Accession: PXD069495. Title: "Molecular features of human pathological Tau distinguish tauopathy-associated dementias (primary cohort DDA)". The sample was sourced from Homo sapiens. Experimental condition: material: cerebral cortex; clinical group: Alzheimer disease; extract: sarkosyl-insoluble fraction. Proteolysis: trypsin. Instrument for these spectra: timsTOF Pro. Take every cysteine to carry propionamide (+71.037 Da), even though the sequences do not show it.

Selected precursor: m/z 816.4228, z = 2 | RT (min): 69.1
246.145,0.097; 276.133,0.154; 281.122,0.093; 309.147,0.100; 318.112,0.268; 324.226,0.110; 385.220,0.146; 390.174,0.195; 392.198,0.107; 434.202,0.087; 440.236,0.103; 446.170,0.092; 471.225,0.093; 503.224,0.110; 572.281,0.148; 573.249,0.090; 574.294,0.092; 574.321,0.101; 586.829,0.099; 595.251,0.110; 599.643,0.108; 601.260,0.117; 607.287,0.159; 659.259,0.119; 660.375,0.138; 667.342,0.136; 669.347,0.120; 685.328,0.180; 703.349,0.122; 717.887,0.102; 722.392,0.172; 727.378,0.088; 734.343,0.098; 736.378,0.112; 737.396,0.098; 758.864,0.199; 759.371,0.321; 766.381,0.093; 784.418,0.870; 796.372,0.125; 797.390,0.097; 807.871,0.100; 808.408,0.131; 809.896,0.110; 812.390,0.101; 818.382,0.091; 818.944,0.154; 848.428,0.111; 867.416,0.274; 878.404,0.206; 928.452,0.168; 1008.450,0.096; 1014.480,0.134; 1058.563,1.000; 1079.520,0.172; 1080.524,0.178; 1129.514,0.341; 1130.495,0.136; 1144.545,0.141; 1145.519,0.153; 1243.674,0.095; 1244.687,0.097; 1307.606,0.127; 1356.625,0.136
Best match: [Acetyl]-M[Oxidation]QAGKPILYSYFR
How sure: 99%
Alternatives: nothing close
Chemical formula: C76H114N18O20S; Theoretical neutral mass: 1630.8177 Da; Error: +8.1 ppm; Matched intensity: 28%; Cleavages seen: 7 of 12; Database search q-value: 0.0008; Precursor neutral mass: 1630.831 Da; Residues the ladder does not order: M1-Q2, P6-I7, L8-Y9, Y11-R13
Labelled peaks: b2 318.112, b8-18^2 440.236, b4 446.170, y4 572.281, b10^2 574.294, precursor-64^2 784.418, y6 848.428, y8 1058.563, y10 1243.674, y10 M+1 1244.687
Probably co-isolated: FQNIDFAEEVYTR/2 at m/z 816.39, with b2 276.133, b3 390.174, y5 667.342, y7 867.416, y8 1014.480, y9 1129.514